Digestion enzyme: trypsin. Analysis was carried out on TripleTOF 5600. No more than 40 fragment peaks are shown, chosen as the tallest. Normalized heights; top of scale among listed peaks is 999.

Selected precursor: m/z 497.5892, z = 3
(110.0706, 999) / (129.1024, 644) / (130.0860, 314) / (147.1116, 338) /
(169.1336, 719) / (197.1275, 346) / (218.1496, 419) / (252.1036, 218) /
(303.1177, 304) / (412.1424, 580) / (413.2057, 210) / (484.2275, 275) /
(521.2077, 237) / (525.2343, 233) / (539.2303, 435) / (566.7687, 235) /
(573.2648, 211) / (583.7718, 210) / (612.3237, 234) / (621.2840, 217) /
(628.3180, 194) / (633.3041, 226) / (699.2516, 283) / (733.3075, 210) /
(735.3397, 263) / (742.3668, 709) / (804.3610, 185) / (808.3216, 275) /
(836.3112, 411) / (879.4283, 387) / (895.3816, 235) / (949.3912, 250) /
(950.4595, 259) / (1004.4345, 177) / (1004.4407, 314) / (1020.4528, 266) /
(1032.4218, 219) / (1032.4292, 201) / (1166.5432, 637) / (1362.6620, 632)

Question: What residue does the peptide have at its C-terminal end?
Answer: Residue: lysine (K).

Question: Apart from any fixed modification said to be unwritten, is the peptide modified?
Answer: Yes, report carbamidomethylation on C9.

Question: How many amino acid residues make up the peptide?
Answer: A total of 13 residues.

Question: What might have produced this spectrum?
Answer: KPVSEAHNC[Carbamidomethyl]HLAK, secure

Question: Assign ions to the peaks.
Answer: 110.0706: Imm-H; 129.1024: y1-H2O; 130.0860: y1-NH3; 147.1116: y1; 169.1336: internal PV-CO; 197.1275: internal PV; 218.1496: y2; 412.1424: internal HNC[Carbamidomethyl]; 413.2057: internal PVSE; 583.7718: y10 2+; 612.3237: b6; 628.3180: y5; 633.3041: y11 2+; 742.3668: y6; 879.4283: y7; 950.4595: y8; 1166.5432: y10; 1362.6620: y12

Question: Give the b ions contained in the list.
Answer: b6.